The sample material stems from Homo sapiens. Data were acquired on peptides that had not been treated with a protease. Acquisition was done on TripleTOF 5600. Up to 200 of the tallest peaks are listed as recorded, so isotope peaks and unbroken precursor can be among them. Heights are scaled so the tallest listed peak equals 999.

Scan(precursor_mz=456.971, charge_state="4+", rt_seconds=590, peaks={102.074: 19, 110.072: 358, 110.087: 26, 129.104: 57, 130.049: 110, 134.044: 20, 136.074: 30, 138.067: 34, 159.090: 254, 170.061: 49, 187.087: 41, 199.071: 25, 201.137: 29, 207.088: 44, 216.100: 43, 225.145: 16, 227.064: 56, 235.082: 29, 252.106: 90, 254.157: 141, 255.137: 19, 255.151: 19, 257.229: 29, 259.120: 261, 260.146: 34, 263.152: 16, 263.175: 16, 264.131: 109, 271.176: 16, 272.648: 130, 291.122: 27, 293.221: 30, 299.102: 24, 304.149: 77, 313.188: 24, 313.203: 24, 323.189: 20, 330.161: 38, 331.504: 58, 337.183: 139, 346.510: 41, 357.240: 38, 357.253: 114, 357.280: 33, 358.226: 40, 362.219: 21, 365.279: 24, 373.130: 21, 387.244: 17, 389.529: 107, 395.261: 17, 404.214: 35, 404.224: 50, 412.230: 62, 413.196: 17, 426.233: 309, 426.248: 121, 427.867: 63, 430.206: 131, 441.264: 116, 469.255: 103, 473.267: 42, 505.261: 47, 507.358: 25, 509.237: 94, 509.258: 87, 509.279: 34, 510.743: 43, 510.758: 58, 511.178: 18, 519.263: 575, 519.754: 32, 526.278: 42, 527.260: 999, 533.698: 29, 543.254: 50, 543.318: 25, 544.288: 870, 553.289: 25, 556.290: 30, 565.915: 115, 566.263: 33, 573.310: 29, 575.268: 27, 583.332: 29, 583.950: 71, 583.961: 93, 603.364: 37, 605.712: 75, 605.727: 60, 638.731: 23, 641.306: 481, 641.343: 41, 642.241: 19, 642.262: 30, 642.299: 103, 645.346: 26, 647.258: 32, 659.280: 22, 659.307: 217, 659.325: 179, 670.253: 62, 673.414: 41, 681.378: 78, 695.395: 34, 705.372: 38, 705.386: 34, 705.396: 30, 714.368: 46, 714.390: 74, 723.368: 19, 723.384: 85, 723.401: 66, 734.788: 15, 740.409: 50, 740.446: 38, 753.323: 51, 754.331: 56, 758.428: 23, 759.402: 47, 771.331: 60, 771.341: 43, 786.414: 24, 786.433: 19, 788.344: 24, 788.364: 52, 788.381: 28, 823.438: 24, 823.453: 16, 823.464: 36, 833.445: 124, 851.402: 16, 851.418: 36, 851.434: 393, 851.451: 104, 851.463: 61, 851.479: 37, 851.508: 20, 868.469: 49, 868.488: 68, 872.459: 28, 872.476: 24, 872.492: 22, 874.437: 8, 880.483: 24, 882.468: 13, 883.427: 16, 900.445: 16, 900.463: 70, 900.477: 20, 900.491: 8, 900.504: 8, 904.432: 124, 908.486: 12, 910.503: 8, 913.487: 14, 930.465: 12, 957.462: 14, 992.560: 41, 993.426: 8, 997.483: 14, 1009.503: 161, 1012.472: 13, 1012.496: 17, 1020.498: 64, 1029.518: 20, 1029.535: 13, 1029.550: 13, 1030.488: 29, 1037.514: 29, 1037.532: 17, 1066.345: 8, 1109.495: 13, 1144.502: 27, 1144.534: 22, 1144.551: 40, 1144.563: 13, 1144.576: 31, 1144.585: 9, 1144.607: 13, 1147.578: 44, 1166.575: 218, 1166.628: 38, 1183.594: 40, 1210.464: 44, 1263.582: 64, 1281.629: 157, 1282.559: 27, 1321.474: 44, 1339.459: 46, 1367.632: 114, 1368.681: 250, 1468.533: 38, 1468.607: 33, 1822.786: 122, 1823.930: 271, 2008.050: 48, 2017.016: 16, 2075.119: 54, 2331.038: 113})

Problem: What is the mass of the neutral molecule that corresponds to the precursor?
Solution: First m/z − 1.00728, then × 4: 1823.855 Da.

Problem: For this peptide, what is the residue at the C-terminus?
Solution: G (glycine).

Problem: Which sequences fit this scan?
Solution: HNTRITQWEDPRSQG, probability 0.99

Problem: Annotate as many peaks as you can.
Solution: 110.07 immonium H; 159.09 immonium W; 216.10 internal NT; 235.08 b2-NH3; 252.11 b2; 254.16 internal PR; 255.14 b4++; 264.13 y5-NH3++; 272.65 y5++; 291.12 y3; 330.16 y6++; 346.51 b8+++; 389.53 b9+++; 426.23 b7++; 427.87 b10+++; 430.21 y4-NH3; 469.26 internal PRSQ; 509.26 b4; 510.76 b8-NH3++; 519.26 b8++; 526.28 y5-H2O; 527.26 y5-NH3; 543.25 y9-NH3++; 544.29 y5; 575.27 b9-NH3++; 583.95 b14+++; 641.31 b10++; 642.30 y6-NH3; 659.31 y6; 695.40 a6; 705.37 b6-H2O; 723.38 b6; 771.33 y7-NH3; 788.36 y7; 823.45 a7; 833.45 b7-H2O; 851.45 b7; 1020.50 b8-NH3; 1037.53 b8; 1166.58 b9; 1263.58 b10-H2O; 1281.63 b10

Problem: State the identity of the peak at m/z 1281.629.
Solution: mz=1281.629; ion=b10; description=the first 10 residues (HNTRITQWED), charge 1+